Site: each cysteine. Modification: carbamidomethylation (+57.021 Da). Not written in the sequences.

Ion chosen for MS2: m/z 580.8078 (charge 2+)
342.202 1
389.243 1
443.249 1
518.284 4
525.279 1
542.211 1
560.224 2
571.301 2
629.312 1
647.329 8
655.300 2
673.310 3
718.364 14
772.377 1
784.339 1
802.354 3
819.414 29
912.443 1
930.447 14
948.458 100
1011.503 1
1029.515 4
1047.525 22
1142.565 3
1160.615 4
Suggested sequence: IVETAEELEK (99%)
PTMs: none | Chemical formula: C50H85N11O20 | Calculated monoisotopic mass: 1159.5972 Da | Error: +3.3 ppm | Bonds covered: 7 of 9 | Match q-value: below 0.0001 | Observed mass: 1159.601 Da | Residues whose order the peaks leave open: L8-K10
Peaks accounted for:
- 948.46: y8+
- 819.41: y7+
- 1047.53: y9+
- 930.45: y8-H2O+
- 718.36: y6+
- 647.33: y5+
- 1160.62: p+
- 1029.52: y9-H2O+
- 518.28: y4+
- 389.24: y3+
- 772.38: b7+
- 342.20: b3+
- 443.25: b4+
- 629.31: y5-H2O+

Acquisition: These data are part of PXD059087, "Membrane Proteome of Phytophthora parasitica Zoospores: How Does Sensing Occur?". The sample material stems from Phytophthora nicotianae. Experimental condition: material: zoospore flagella membrane fraction; time: zoospore stage; medium: V8 liquid medium, then 2% water agar for 7 days, zoospores released in water; extract: membrane-enriched (Mem-PER), SDS-PAGE gel band in-gel tryptic digest. Proteins were proteolysed with trypsin. Tandem mass spectra were obtained on timsTOF Pro.